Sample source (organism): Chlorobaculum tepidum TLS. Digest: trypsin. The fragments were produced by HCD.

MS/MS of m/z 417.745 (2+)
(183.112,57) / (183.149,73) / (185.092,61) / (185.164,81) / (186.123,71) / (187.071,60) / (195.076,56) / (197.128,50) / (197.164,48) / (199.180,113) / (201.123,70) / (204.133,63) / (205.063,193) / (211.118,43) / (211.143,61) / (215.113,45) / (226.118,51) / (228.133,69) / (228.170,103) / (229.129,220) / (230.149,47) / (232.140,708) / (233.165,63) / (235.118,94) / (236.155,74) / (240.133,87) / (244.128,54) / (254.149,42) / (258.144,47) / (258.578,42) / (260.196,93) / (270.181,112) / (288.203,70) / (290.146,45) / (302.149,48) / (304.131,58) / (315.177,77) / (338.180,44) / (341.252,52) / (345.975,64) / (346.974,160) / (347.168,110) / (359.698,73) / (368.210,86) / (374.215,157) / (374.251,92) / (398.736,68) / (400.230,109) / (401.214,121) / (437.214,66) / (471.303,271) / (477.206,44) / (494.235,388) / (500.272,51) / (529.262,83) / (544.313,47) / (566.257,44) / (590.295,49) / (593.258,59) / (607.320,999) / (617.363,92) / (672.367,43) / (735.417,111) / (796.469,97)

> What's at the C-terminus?
Residue: arginine (R).

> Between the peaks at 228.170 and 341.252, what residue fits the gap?
The match is leucine or isoleucine (L/I): gap 113.082, residue mass 113.084.

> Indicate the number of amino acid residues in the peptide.
It has 7 residues.

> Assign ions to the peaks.
211.143 (b2-NH3) | 215.113 (y2-NH3) | 228.170 (b2) | 232.140 (y2) | 236.155 (b4-NH3++) | 341.252 (b3) | 347.168 (y3) | 359.698 (y6-NH3++) | 368.210 (y6++) | 477.206 (y4-NH3) | 494.235 (y4) | 590.295 (y5-NH3) | 607.320 (y5) | 735.417 (y6)

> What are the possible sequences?
VKLFDGR
Estimated probability: 0.99